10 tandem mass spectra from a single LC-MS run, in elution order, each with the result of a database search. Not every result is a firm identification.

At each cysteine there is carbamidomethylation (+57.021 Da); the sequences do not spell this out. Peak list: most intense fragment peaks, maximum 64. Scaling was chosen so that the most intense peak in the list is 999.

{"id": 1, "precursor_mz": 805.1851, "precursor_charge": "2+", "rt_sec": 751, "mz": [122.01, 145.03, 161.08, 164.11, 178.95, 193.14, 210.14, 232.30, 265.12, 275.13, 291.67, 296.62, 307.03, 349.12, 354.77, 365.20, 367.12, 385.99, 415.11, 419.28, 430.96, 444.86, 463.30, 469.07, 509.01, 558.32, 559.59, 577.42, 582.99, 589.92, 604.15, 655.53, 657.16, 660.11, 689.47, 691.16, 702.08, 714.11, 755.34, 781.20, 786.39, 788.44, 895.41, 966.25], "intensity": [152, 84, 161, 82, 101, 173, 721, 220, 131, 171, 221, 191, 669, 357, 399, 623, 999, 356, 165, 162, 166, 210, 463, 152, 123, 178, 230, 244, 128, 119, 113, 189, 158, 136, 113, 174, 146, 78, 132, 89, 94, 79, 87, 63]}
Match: unidentified

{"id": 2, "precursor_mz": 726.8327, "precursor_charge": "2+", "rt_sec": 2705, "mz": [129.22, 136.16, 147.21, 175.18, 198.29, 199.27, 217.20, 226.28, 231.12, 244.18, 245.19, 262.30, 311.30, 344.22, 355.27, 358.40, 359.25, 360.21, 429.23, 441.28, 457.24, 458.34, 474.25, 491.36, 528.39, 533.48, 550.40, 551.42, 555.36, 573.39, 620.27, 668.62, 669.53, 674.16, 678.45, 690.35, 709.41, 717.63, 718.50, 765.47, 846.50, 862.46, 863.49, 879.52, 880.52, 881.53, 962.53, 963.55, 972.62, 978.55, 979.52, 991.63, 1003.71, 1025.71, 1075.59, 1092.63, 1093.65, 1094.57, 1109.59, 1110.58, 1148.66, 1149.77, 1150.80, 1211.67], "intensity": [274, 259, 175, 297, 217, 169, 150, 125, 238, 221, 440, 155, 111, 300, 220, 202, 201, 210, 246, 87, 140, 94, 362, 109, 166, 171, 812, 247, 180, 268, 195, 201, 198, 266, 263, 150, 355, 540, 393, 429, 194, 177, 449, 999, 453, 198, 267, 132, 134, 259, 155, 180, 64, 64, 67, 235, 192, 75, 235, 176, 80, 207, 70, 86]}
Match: DEVFVDQSGVDSR, high, 98%
Fragment annotation:
  175.18 y1
  217.20 a2
  244.18 y2-H2O
  245.19 b2
  262.30 y2
  344.22 b3
  360.21 y3-NH3
  491.36 b4
  533.48 y5
  555.36 y10++
  620.27 y6
  717.63 precursor-H2O++
  863.49 y8
  962.53 y9
  963.55 y9 M+1
  1109.59 y10
  1110.58 y10 M+1

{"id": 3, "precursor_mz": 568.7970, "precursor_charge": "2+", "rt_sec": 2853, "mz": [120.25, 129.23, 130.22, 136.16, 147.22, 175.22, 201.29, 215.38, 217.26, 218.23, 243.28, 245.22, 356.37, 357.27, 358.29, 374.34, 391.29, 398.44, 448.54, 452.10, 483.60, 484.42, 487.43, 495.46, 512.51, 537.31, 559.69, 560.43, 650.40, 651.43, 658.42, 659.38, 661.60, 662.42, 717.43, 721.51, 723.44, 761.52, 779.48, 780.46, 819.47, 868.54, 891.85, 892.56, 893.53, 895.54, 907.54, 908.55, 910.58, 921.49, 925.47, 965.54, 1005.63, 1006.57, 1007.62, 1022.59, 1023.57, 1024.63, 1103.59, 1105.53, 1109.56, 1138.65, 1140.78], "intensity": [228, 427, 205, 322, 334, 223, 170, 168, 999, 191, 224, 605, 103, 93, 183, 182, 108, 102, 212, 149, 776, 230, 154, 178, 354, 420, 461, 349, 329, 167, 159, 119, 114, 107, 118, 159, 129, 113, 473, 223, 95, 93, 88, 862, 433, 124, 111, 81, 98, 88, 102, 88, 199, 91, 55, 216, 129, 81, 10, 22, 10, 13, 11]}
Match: MLLEISSTDK, fairly high, 95%
Fragment annotation:
  129.23 y1-H2O
  147.22 y1
  217.26 a2
  245.22 b2
  358.29 b3
  487.43 b4
  537.31 y5
  559.69 precursor-H2O++
  650.40 y6
  651.43 y6 M+1
  779.48 y7
  780.46 y7 M+1
  892.56 y8
  893.53 y8 M+1
  1005.63 y9
  1006.57 y9 M+1

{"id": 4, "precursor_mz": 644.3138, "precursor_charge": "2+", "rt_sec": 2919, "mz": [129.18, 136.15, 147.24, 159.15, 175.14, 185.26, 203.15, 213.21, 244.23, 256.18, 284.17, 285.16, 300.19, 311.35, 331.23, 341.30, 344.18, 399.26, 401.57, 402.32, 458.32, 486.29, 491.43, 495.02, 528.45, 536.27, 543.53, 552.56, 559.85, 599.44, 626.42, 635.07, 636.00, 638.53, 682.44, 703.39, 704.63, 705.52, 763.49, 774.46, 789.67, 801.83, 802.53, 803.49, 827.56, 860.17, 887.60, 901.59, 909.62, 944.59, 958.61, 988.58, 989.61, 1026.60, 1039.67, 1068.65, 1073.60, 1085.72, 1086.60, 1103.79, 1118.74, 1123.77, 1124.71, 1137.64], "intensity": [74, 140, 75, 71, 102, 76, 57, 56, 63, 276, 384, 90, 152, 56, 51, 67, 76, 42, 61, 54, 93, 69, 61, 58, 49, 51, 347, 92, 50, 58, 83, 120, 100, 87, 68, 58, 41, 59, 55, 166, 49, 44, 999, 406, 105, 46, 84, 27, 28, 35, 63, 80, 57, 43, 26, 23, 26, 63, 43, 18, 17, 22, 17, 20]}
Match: SDPWPTISEGAK, medium, 75%; else another sequence or form, very low, 25%
Fragment annotation:
  129.18 y1-H2O
  147.24 y1
  159.15 Imm-W
  175.14 a2
  185.26 b2-H2O
  203.15 b2
  300.19 b3
  458.32 a4
  486.29 b4
  491.43 y5
  495.02 y9++
  543.53 y10++
  705.52 y7
  802.53 y8
  803.49 y8 M+1
  988.58 y9
  989.61 y9 M+1
  1068.65 y10-NH3
  1085.72 y10
  1086.60 y10 M+1

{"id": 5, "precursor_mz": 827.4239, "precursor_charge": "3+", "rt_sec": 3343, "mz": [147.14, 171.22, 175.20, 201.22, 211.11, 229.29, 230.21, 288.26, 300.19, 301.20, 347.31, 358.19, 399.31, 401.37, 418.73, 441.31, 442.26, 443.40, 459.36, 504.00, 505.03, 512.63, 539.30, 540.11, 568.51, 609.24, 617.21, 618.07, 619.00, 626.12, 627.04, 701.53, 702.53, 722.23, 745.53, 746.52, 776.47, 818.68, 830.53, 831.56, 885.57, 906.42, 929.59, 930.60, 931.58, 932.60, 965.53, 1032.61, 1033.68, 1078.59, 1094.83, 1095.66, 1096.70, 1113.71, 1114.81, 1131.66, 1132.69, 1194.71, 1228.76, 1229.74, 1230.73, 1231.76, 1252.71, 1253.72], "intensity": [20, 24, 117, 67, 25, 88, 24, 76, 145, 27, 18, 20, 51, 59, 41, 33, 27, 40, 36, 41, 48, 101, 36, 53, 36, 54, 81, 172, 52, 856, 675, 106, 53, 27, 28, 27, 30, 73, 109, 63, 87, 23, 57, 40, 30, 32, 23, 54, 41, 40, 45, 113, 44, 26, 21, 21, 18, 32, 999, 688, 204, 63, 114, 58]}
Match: unassigned

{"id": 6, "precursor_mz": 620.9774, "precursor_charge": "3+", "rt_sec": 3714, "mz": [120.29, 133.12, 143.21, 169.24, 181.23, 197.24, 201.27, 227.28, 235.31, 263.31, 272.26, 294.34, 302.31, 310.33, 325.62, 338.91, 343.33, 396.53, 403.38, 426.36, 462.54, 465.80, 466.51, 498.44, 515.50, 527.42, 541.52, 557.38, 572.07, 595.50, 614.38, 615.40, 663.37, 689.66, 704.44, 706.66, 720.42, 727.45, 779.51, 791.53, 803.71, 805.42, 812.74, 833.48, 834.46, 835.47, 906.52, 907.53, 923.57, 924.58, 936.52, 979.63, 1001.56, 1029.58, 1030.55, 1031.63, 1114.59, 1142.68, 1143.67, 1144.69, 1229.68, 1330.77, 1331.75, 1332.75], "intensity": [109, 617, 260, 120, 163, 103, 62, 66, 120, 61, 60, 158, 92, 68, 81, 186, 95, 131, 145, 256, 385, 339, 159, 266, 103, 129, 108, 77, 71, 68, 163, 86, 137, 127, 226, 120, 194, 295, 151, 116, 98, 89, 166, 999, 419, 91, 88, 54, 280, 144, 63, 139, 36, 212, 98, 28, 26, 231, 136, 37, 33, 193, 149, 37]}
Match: unassigned

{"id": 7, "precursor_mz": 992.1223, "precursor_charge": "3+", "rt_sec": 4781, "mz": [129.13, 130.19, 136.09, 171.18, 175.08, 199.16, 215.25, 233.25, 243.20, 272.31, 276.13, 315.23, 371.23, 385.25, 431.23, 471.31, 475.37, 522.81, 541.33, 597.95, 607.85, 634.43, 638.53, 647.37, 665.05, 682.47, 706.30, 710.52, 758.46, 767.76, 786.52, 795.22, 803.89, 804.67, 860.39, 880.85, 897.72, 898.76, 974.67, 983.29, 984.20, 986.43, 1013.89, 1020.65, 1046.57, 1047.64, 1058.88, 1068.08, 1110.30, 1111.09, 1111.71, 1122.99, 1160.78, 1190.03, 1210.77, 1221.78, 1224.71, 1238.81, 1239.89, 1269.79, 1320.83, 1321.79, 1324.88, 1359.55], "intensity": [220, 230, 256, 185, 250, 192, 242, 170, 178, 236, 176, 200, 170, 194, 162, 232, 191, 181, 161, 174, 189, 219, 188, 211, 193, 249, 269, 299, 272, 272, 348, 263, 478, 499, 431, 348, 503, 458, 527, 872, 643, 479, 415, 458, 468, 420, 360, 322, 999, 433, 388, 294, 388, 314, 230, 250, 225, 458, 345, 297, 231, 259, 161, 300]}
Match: no peptide assigned

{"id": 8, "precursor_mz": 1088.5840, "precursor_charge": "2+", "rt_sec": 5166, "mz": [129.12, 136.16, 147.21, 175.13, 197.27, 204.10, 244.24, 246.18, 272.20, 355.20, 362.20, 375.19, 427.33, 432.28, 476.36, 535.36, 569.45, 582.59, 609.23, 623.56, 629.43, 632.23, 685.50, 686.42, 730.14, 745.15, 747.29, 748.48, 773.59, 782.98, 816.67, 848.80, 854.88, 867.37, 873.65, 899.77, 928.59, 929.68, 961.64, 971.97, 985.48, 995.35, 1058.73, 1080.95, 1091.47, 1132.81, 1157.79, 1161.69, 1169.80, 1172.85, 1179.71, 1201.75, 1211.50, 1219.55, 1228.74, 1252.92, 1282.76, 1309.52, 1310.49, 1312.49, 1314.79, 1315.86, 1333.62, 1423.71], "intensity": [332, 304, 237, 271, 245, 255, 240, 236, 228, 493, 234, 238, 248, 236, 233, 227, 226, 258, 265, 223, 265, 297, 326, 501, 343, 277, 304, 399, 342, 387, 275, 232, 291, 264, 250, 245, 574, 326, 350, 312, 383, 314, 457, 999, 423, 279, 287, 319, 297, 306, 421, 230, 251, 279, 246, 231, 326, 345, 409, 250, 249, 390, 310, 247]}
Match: no reliable match

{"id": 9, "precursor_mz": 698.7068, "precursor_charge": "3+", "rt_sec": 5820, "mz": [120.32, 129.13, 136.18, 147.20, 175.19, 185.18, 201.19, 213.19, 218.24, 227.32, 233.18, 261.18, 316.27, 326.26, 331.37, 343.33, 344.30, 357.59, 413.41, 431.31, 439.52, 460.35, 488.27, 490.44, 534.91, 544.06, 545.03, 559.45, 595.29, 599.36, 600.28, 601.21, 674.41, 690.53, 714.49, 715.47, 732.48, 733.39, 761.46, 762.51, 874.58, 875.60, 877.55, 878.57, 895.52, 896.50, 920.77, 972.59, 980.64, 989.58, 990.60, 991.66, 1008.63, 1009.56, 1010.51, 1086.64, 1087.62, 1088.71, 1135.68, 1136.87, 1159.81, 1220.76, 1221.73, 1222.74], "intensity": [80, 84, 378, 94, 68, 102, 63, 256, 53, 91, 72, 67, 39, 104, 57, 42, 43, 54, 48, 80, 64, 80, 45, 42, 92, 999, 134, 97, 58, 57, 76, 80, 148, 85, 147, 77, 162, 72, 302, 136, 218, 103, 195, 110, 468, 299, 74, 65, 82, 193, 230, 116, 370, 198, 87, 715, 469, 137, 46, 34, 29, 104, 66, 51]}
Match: unidentified

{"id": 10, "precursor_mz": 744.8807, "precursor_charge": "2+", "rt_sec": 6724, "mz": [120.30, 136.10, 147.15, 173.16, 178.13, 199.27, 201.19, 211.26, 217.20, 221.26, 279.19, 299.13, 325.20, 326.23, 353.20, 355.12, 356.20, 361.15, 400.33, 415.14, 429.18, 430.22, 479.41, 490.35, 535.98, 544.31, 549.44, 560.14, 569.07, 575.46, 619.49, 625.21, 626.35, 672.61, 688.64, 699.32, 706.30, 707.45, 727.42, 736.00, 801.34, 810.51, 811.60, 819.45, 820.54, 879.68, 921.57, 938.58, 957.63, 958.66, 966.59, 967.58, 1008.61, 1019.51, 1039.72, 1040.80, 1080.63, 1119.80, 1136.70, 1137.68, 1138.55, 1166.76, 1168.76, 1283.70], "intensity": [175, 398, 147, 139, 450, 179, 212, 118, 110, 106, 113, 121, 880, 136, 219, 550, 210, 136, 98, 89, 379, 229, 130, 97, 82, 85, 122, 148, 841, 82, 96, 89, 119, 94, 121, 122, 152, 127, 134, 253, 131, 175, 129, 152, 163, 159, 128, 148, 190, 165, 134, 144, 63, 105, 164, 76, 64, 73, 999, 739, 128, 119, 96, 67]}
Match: no peptide assigned

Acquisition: The biological source of the sample is Arabidopsis thaliana. Affinity purification-mass spectrometry was used to identify proteins interacting with the Arabidopsis histone H3K4 methyltransferase SDG2 and the COMPASS-like subunit S2Lb. Immunoprecipitates from myc-SDG2 and S2Lb-GFP expressing seedlings were compared with wild-type seedling controls across biological replicates. Conditions of this sample: material: seedlings; time: 10 days old. The proteins were cleaved with trypsin. Note that the instrument was Orbitrap Fusion. Fragment tolerance: 0.5 m/z.